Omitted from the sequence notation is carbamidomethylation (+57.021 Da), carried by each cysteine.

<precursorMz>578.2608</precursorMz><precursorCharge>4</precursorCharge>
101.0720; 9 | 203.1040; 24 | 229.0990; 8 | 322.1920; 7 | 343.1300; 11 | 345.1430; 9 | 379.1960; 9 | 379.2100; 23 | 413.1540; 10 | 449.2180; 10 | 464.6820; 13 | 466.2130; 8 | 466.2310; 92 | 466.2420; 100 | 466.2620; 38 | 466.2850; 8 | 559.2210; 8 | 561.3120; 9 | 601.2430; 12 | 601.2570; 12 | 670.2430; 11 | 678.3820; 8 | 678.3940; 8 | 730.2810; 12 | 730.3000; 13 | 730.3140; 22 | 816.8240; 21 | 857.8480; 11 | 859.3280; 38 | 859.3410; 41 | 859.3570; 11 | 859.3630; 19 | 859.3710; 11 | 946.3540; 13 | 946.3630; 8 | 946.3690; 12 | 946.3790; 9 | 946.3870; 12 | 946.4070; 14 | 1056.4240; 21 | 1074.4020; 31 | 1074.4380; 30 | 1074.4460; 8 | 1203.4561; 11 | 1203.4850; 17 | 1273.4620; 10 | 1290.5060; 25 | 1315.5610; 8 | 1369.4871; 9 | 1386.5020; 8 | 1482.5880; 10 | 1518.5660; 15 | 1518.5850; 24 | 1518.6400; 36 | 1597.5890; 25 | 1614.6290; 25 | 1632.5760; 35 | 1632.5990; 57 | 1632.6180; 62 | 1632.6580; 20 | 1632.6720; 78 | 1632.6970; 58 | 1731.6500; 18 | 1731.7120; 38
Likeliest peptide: GEREEEESQESGGNNVLSGFR
Conf.: 99%
Other contenders: nothing close
PTMs: none
Formula: C92H144N30O40
Calculated mass: 2309.0156 Da
Precursor mass error: -0.7 ppm
Matched intensity: 39%
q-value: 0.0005
Observed mass: 2309.014 Da
Ion assignments:
Imm-Q: 101.07
y(2)+: 322.19
internal ESQ: 345.14
y(3)+: 379.21
y(4)-NH3+: 449.22
b(8)-H2O++: 464.68
y(4)+: 466.24
y(5)-H2O+: 561.31
b(5)+: 601.26
y(6)+: 678.39
b(6)+: 730.30
b(15)++: 816.82
b(16)-NH3++: 857.85
b(7)+: 859.34
b(8)+: 946.38
b(9)-H2O+: 1056.42
b(9)+: 1074.44
b(10)+: 1203.49
b(11)+: 1290.51
b(14)+: 1518.59
b(15)-H2O+: 1614.63
b(15)+: 1632.62
b(16)+: 1731.71

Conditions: The sample originates from Gossypium hirsutum. The study developed an alkaline extraction with an acidified ethanol gossypol-removal step to make a cottonseed meal protein isolate fit for human food. Label-free shotgun proteomics compared the isolate before and after gossypol removal, with three biological replicates each. Digestibility fractions from an in vitro pepsin and trypsin/chymotrypsin assay were also profiled. Experimental condition: material: cottonseed meal protein isolate; treatment: gossypol removal (phosphoric acid in ethanol). The peptides result from digestion with trypsin. Acquired on TripleTOF 6600.